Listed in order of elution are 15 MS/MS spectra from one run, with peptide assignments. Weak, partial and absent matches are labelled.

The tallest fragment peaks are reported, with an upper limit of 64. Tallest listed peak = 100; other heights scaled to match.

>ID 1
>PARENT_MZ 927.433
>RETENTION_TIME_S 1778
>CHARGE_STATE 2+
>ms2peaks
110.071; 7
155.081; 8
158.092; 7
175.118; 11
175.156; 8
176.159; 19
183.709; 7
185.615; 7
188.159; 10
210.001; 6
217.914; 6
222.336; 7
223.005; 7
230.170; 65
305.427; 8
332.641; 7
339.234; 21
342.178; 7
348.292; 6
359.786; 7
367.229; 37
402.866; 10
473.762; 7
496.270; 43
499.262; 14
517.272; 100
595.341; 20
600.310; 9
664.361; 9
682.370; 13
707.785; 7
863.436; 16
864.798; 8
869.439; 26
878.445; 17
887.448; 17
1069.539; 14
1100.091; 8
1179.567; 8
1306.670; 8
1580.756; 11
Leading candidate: (tmt)-HEVSASTQST(ph)PASSR (90%)
Source protein: Spectrin beta chain, non-erythrocytic 1 (SPTBN1, Q01082) | Precursor neutral mass: 1852.851 Da | Stretches of unproven order: A5-Q8, S9-T10, P11-S14
Peak labels: 110.071 (imm H), 158.092 (y1-NH3), 175.118 (y1), 230.170 (cleaved tag), 339.234 (a1), 367.229 (b1), 496.270 (b2), 499.262 (y5-H2O), 517.272 (y5), 595.341 (b3), 600.310 (y6-H3PO4), 664.361 (b4-H2O), 682.370 (b4), 878.445 (prec-H3PO4++), 1069.539 (b8)

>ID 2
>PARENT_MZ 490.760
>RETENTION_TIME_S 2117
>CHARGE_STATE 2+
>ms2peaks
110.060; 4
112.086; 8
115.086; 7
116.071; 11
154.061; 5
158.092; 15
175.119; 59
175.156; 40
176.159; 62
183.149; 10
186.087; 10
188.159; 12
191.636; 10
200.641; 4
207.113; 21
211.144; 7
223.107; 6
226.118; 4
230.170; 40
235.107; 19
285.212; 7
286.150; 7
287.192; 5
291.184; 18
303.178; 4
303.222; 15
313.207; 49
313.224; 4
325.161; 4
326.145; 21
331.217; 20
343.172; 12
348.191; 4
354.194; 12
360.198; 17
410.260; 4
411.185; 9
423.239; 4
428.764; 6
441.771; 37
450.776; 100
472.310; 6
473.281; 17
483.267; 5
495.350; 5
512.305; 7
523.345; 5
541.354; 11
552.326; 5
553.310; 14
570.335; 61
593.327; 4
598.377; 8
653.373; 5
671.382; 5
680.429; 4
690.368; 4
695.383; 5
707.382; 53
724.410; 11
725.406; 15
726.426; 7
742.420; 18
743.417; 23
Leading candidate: (tmt)-T(ph)PAGAVR (25%) / (tmt)-T(ph)PGALGR (15%)
Precursor neutral mass: 979.505 Da
Peak labels under the best match: 112.086 (imm R-NH3), 158.092 (y1-NH3), 175.119 (y1), 226.118 (int. PAG), 230.170 (cleaved tag), 410.260 (b2-H3PO4), 411.185 (b1), 441.771 (prec-H3PO4++), 473.281 (y5), 553.310 (y6-NH3), 570.335 (y6)

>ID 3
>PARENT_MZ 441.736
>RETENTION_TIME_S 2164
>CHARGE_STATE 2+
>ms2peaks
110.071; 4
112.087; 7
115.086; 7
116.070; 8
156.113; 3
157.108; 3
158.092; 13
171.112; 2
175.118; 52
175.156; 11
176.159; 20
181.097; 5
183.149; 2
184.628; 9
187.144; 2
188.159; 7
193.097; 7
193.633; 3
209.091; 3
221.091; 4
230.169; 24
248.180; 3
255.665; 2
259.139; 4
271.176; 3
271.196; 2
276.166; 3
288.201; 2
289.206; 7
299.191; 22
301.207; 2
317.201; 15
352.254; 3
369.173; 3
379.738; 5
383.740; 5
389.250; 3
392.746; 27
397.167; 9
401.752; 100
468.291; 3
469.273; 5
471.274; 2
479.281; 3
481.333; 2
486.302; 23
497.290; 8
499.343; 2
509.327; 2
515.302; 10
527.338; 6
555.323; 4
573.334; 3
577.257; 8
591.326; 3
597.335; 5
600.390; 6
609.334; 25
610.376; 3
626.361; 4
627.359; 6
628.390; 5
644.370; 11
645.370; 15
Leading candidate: unknown
Precursor neutral mass: 881.457 Da

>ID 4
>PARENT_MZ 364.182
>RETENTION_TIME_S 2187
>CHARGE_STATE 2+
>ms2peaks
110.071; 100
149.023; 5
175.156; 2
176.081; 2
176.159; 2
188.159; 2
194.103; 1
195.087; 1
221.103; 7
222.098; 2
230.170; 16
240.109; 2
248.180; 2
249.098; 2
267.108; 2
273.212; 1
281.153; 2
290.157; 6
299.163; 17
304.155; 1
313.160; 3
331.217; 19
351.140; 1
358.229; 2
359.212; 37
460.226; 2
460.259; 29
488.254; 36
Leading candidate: not identified
Precursor neutral mass: 726.349 Da

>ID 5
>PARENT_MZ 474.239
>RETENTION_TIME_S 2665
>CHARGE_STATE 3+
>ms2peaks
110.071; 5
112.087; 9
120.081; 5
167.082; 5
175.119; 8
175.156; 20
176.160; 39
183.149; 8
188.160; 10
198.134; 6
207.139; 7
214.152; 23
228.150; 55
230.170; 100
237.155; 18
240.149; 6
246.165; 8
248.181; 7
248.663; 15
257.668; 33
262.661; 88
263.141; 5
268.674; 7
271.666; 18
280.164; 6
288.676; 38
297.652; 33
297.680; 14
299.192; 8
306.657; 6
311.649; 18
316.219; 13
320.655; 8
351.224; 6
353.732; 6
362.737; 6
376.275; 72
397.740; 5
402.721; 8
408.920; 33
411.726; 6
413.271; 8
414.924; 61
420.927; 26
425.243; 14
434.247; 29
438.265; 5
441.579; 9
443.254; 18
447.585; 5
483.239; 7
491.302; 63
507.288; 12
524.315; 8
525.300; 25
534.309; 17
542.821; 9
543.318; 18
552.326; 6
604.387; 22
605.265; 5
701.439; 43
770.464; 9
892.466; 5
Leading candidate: (tmt)-S(ph)RS(ph)PLDK(tmt) (85%)
Source protein: RNA-binding protein 15 (RBM15, Q96T37) | Precursor neutral mass: 1419.695 Da | Stretches of unproven order: S1-S3
Peak labels: 112.087 (imm R-NH3), 228.150 (b2-H3PO4++), 230.170 (cleaved tag), 311.649 (b3-H3PO4++), 351.224 (y4++), 376.275 (y1), 441.579 (prec-H3PO4+++), 491.302 (y2), 604.387 (y3), 701.439 (y4), 770.464 (y5-H3PO4)

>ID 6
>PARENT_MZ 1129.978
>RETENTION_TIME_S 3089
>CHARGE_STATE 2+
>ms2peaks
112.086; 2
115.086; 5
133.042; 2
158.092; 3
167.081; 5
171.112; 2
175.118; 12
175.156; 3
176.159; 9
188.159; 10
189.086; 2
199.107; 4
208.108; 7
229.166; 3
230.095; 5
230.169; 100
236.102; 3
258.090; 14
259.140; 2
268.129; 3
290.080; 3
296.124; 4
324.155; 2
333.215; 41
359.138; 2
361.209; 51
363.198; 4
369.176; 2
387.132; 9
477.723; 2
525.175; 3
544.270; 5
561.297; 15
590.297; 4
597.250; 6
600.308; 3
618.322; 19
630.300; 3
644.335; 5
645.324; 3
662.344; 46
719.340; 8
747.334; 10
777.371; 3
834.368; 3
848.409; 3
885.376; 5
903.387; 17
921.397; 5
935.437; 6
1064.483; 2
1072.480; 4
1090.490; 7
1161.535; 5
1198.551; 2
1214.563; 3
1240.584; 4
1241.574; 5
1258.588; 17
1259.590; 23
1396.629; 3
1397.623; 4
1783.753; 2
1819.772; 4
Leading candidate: (tmt)-MPC(cam)ESS(ph)PPESADTPTSTR (98%)
Source protein: Proliferation marker protein Ki-67 (MKI67, P46013) | Precursor neutral mass: 2257.941 Da | Stretches of unproven order: P2-E4, P14-T15, S16-T17
Peak labels: 112.086 (imm R-NH3), 133.042 (imm C(cam)), 158.092 (y1-NH3), 171.112 (int. TP-CO), 175.118 (y1), 189.086 (int. TS), 199.107 (int. TP), 230.095 (int. PC(cam)-CO), 230.169 (cleaved tag), 258.090 (int. PC(cam)), 259.140 (y2-NH3), 290.080 (int. C(cam)E), 324.155 (int. PPE), 333.215 (a1), 361.209 (b1), 363.198 (y3), 387.132 (int. PC(cam)E), 544.270 (y5-NH3), 561.297 (y5), 590.297 (a3), 597.250 (int. PPESAD), 644.335 (y6-H2O), 645.324 (y6-NH3), 662.344 (y6), 719.340 (a4), 747.334 (b4), 777.371 (y7), 834.368 (b5), 848.409 (y8), 903.387 (b6-H3PO4), 935.437 (y9), 1064.483 (y10), 1161.535 (y11), 1240.584 (y12-H2O), 1258.588 (y12), 1259.590 (y12 iso1)

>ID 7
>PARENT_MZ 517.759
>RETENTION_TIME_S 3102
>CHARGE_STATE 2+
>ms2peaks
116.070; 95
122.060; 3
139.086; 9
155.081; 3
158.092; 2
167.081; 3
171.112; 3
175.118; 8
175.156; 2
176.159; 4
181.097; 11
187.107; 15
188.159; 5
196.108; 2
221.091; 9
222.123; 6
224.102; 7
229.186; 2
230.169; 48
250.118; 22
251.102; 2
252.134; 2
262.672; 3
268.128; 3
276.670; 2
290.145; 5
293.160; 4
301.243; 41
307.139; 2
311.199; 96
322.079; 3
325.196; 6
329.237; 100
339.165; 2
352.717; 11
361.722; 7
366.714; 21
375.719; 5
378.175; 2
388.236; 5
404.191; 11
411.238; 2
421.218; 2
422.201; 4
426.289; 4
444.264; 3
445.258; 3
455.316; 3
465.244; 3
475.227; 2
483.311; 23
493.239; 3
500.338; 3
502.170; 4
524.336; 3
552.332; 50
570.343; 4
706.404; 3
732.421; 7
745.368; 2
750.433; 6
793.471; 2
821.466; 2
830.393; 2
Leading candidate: unassigned
Precursor neutral mass: 1033.503 Da

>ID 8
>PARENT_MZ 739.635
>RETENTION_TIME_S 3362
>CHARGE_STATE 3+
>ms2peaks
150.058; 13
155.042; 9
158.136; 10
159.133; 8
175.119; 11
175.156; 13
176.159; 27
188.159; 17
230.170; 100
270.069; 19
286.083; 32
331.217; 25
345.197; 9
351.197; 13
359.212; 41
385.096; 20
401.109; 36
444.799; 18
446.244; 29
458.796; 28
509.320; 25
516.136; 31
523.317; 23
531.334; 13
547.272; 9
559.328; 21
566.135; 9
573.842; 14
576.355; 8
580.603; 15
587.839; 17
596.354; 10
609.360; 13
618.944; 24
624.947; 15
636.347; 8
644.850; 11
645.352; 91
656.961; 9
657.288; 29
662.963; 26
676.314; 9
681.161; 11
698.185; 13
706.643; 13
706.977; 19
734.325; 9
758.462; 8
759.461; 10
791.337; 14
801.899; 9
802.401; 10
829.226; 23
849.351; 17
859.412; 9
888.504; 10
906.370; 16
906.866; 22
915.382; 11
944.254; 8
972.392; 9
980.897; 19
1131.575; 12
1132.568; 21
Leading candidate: unidentified
Precursor neutral mass: 2215.883 Da

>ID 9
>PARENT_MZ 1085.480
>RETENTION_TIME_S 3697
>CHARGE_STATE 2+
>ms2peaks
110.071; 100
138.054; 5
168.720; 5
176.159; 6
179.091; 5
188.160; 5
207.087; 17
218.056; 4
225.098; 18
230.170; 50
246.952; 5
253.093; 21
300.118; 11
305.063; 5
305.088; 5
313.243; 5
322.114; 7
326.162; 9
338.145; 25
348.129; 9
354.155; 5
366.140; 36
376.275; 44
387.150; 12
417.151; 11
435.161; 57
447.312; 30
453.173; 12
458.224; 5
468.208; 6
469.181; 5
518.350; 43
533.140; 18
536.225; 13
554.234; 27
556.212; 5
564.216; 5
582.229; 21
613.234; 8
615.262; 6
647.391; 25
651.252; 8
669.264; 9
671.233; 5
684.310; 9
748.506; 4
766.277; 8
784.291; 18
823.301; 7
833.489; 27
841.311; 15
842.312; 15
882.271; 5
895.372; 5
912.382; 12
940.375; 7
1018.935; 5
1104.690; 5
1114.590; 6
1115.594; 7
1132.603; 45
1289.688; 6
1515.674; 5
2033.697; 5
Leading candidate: (ac)-ADHS(ph)FSDGVPSDSVEAAK(tmt) (70%) / (ac)-ADHSFS(ph)DGVPSDSVEAAK(tmt) (30%)
Source protein: Nucleosome assembly protein 1-like 4 (NAP1L4, Q99733) | Precursor neutral mass: 2168.945 Da
Peak labels under the best match: 110.071 (imm H), 225.098 (int. DH-CO), 230.170 (cleaved tag), 253.093 (int. DH), 300.118 (int. PSD), 305.063 (int. HS(ph)), 338.145 (a3), 348.129 (b3-H2O), 366.140 (b3), 376.275 (y1), 387.150 (int. PSDS), 435.161 (b4-H3PO4), 447.312 (y2), 518.350 (y3), 533.140 (b4), 582.229 (b5-H3PO4), 615.262 (int. PSDSVE), 647.391 (y4), 669.264 (b6-H3PO4), 784.291 (b7-H3PO4), 833.489 (y6), 841.311 (b8-H3PO4), 842.312 (b8-H3PO4 iso1), 882.271 (b7), 940.375 (b9-H3PO4), 1114.590 (y9-H2O), 1115.594 (y9-H2O iso1), 1132.603 (y9)

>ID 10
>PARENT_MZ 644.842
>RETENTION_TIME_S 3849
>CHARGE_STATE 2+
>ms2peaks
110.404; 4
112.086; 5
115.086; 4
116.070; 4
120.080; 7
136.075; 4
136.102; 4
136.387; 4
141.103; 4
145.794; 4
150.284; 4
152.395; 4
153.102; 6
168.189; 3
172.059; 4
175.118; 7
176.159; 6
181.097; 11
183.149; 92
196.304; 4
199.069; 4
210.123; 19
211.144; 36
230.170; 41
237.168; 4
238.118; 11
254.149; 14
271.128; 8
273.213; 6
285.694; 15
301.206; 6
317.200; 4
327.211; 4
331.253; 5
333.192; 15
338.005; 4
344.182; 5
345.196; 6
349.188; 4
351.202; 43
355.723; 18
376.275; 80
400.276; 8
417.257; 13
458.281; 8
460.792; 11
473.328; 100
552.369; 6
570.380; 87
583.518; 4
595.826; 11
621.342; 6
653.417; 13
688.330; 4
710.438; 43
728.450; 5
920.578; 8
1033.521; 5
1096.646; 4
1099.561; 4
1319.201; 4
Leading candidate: not identified
Precursor neutral mass: 1287.669 Da

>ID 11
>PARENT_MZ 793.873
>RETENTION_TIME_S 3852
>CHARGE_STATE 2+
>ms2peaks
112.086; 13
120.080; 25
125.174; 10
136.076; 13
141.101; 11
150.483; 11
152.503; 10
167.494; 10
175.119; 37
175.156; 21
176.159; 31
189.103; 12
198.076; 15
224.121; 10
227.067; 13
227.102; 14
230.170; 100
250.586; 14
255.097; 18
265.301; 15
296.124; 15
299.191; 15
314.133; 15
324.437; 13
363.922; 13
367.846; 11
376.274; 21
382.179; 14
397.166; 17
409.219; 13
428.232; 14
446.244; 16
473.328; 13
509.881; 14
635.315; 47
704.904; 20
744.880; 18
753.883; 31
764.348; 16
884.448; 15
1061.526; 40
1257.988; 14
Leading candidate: (tmt)-S(ph)EPSLEPESFR (70%)
Precursor neutral mass: 1585.731 Da
Peak labels: 112.086 (imm R-NH3), 120.080 (imm F), 175.119 (y1), 230.170 (cleaved tag), 296.124 (int. EPS-H2O), 314.133 (int. EPS), 397.166 (b1), 409.219 (y3), 428.232 (b2-H3PO4), 635.315 (y5), 744.880 (prec-H3PO4++), 1061.526 (y9)

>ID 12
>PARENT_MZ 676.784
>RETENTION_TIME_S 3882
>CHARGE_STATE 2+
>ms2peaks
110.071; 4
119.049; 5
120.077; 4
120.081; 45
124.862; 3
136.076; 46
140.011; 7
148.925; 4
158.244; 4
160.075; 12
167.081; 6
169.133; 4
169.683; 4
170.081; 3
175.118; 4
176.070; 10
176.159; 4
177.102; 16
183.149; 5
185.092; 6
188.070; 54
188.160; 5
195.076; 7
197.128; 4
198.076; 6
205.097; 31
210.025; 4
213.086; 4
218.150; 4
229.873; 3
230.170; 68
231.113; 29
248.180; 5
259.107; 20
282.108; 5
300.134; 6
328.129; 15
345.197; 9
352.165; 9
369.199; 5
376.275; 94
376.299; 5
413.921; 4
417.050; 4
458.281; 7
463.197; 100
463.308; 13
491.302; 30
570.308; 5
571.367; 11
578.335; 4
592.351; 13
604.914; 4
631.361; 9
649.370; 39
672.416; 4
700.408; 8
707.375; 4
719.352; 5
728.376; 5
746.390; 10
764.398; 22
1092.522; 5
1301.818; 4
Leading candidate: no confident match
Precursor neutral mass: 1351.553 Da

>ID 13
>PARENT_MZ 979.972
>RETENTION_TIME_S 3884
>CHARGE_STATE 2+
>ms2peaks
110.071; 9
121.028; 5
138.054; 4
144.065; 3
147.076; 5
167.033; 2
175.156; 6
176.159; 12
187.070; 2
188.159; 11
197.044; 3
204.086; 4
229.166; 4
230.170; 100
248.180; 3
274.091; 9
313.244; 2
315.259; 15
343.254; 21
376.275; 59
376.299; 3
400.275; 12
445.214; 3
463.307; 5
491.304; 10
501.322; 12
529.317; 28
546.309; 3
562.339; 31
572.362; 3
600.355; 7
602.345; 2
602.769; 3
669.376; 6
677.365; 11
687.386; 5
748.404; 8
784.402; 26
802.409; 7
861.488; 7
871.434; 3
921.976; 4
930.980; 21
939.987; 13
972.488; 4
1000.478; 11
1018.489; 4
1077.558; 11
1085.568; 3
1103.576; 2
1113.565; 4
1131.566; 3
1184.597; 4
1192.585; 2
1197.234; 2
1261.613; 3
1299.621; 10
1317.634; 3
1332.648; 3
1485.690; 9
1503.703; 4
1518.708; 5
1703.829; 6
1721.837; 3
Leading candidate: (tmt)-LGEAS(ph)DSELADADK(tmt) (70%) / (tmt)-LGEASDS(ph)ELADADK(tmt) (25%)
Source protein: Centrosomal protein of 170 kDa (CEP170, Q5SW79) | Precursor neutral mass: 1957.929 Da
Peak labels under the best match: 187.070 (int. GE), 230.170 (cleaved tag), 315.259 (a1), 343.254 (b1), 376.275 (y1), 400.275 (b2), 491.304 (y2), 501.322 (a3), 529.317 (b3), 562.339 (y3), 572.362 (a4), 600.355 (b4), 669.376 (b5-H3PO4), 677.365 (y4), 748.404 (y5), 784.402 (b6-H3PO4), 861.488 (y6), 871.434 (b7-H3PO4), 930.980 (prec-H3PO4++), 1000.478 (b8-H3PO4), 1077.558 (y8), 1113.565 (b9-H3PO4), 1184.597 (b10-H3PO4), 1192.585 (y9), 1261.613 (y10-H3PO4), 1299.621 (b11-H3PO4), 1332.648 (y11-H3PO4), 1485.690 (b13-H3PO4), 1518.708 (y13-H3PO4)

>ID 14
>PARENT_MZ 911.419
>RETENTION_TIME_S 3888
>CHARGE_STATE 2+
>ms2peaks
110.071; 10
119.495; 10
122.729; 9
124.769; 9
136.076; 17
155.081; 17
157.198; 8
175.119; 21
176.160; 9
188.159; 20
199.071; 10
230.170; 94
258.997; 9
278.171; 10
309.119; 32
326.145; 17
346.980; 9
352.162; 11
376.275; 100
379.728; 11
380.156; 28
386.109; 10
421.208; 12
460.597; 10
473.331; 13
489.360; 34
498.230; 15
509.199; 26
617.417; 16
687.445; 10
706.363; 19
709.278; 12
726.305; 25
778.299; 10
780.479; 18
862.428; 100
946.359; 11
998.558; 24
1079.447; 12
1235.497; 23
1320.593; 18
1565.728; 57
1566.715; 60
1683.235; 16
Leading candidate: not identified
Precursor neutral mass: 1820.823 Da

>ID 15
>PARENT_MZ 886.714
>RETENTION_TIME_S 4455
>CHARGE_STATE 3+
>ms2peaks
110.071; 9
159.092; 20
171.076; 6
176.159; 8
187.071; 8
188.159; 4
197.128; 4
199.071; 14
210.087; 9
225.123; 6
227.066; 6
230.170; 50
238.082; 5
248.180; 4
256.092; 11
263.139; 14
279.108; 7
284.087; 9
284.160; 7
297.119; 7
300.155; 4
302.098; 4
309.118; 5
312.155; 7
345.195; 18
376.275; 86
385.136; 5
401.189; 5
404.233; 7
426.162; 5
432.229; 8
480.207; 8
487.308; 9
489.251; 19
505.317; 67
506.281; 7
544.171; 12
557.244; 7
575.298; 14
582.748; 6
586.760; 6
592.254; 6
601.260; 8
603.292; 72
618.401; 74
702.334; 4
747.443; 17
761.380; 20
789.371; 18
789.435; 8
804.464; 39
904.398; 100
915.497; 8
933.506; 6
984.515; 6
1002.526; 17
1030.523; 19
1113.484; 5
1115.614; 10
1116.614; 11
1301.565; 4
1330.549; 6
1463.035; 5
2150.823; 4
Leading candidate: (tmt)-DSGNWDTS(ph)GSELS(ph)EGELEK(tmt) (50%) / (tmt)-DSGNWDTSGS(ph)ELS(ph)EGELEK(tmt) (25%) / (tmt)-DSGNWDT(ph)SGSELS(ph)EGELEK(tmt) (20%)
Source protein: Pre-mRNA-processing factor 40 homolog A (PRPF40A, O75400) | Precursor neutral mass: 2657.120 Da
Peak labels under the best match: 159.092 (imm W), 187.071 (int. EG), 230.170 (cleaved tag), 300.155 (int. GEL), 345.195 (b1), 376.275 (y1), 404.233 (a2), 432.229 (b2), 487.308 (y2-H2O), 489.251 (b3), 505.317 (y2), 575.298 (a4), 603.292 (b4), 618.401 (y3), 747.443 (y4), 761.380 (a5), 789.371 (b5), 804.464 (y5), 904.398 (b6), 915.497 (y6-H2O), 933.506 (y6), 1002.526 (y7-H3PO4), 1115.614 (y8-H3PO4), 1116.614 (y8-H3PO4 iso1)

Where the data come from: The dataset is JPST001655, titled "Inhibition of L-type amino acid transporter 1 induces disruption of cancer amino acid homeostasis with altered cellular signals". Organism of origin: Homo sapiens. Tryptic phosphopeptides enriched by Fe(III)-IMAC, TMT 10-plex labeled, mixed, high pH C18 fractionated; nano LC-MS/MS on Q Exactive, MS2-based TMT quantitation. The sample was digested using trypsin. The experiment used Q Exactive as its mass spectrometer.